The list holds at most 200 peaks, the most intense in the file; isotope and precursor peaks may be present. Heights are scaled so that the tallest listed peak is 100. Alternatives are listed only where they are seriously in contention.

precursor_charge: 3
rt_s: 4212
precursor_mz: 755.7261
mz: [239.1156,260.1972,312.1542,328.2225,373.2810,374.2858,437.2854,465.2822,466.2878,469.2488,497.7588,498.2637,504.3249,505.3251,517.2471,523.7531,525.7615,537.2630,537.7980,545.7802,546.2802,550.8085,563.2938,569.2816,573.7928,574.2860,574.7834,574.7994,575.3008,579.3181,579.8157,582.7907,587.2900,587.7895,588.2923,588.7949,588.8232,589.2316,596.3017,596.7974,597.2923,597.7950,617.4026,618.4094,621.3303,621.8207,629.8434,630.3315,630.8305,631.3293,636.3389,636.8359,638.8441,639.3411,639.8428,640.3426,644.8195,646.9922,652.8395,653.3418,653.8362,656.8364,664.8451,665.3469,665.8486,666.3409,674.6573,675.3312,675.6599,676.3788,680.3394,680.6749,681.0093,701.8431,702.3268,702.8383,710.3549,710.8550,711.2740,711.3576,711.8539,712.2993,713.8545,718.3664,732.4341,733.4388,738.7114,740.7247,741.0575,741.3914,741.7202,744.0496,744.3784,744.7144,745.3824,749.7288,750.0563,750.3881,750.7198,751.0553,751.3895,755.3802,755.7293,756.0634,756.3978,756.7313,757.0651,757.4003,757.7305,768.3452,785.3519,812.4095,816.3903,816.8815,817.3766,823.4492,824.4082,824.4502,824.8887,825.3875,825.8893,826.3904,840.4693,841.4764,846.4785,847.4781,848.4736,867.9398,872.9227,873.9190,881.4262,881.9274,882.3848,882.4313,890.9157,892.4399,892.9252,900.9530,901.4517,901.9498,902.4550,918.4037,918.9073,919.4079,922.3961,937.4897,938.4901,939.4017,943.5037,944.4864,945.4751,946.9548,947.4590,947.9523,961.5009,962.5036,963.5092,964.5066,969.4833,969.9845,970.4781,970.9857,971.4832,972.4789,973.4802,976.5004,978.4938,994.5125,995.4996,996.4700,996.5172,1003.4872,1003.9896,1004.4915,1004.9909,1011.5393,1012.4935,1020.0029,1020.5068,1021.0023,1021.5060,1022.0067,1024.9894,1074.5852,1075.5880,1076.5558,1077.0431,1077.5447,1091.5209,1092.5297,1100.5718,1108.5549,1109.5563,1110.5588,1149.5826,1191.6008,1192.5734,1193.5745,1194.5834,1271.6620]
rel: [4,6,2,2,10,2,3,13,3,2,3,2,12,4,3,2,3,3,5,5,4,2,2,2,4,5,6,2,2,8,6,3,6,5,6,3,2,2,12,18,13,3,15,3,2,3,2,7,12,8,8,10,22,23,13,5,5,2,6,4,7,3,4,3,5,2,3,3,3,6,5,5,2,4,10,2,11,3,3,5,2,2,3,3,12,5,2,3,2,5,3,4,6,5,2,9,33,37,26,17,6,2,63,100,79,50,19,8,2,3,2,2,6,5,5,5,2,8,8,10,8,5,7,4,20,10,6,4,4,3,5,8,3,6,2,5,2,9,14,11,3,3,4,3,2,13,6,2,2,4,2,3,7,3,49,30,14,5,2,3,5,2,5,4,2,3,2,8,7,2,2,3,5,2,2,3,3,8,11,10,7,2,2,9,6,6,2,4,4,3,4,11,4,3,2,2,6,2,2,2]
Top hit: IITHPNFNGNT(-h2o)LDNDIMLIK (90%)
Monoisotopic mass: 2264.1623 Da | Matched intensity: 71% | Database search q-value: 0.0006 | Observed mass: 2264.156 Da
Peaks accounted for:
int TH: 239.1156
y2: 260.1972
int T(-h2o)LD: 312.1542
b3: 328.2225
y3: 373.2810
y3 isotope: 374.2858
a4: 437.2854
b4: 465.2822
b4 isotope: 466.2878
b8++: 469.2488
b9++: 497.7588
b9++ isotope: 498.2637
y4: 504.3249
y4 isotope: 505.3251
y9++: 537.7980
b10-H2O++: 545.7802
b10-H2O++ isotope: 546.2802
y10++: 579.3181
y10++ isotope: 579.8157
b11-H2O++: 587.2900
b11-H2O++ isotope: 587.7895
b11-H2O++ 2nd isotope: 588.2923
b11-H2O++ 3rd isotope: 588.7949
b11++: 596.3017
y5: 617.4026
y5 isotope: 618.4094
y11++: 636.3389
y11++ isotope: 636.8359
b12++: 652.8395
b12++ isotope: 653.3418
y12++: 664.8451
y12++ isotope: 665.3469
y12++ 2nd isotope: 665.8486
b6: 676.3788
y18+++: 680.3394
y18+++ isotope: 680.6749
y18+++ 2nd isotope: 681.0093
b13-NH3++: 701.8431
b13++: 710.3549
b13++ isotope: 710.8550
b13++ 2nd isotope: 711.3576
b13++ 3rd isotope: 711.8539
y6: 732.4341
y6 isotope: 733.4388
prec-H2O+++: 749.7288
prec-NH3+++: 750.0563
prec-NH3+++ isotope: 750.3881
prec-NH3+++ 2nd isotope: 750.7198
prec-NH3+++ 3rd isotope: 751.0553
prec+++: 755.7293
prec+++ isotope: 756.0634
prec+++ 2nd isotope: 756.3978
prec+++ 3rd isotope: 756.7313
b7: 823.4492
b15++: 824.8887
b15++ isotope: 825.3875
b15++ 2nd isotope: 825.8893
b15++ 3rd isotope: 826.3904
y7: 846.4785
y7 isotope: 847.4781
b16-NH3++: 872.9227
b16++: 881.4262
b16++ isotope: 881.9274
b16++ 2nd isotope: 882.4313
y16-NH3++: 892.4399
y16++: 900.9530
y16++ isotope: 901.4517
y16++ 2nd isotope: 901.9498
y16++ 3rd isotope: 902.4550
b8: 937.4897
b8 isotope: 938.4901
y8-H2O: 943.5037
y8-NH3: 944.4864
b17++: 946.9548
b17++ isotope: 947.4590
b17++ 2nd isotope: 947.9523
y8: 961.5009
y8 isotope: 962.5036
y8 2nd isotope: 963.5092
y8 3rd isotope: 964.5066
y17++: 969.4833
y17++ isotope: 969.9845
y17++ 2nd isotope: 970.4781
y17++ 3rd isotope: 970.9857
b9-H2O: 976.5004
b9: 994.5125
b18++: 1003.4872
b18++ isotope: 1003.9896
b18++ 2nd isotope: 1004.4915
b18++ 3rd isotope: 1004.9909
y18++: 1020.0029
y18++ isotope: 1020.5068
y18++ 2nd isotope: 1021.0023
y18++ 3rd isotope: 1021.5060
y9: 1074.5852
y9 isotope: 1075.5880
y19++: 1076.5558
b10-NH3: 1091.5209
b10-NH3 isotope: 1092.5297
b10: 1108.5549
b10 isotope: 1109.5563
b10 2nd isotope: 1110.5588
b11: 1191.6008
y11: 1271.6620

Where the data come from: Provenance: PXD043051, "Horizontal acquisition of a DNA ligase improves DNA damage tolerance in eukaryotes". Species of origin: Adineta vaga. Sample conditions: material: whole animal soluble protein extract. Digestion: trypsin. Instrument used: timsTOF Pro.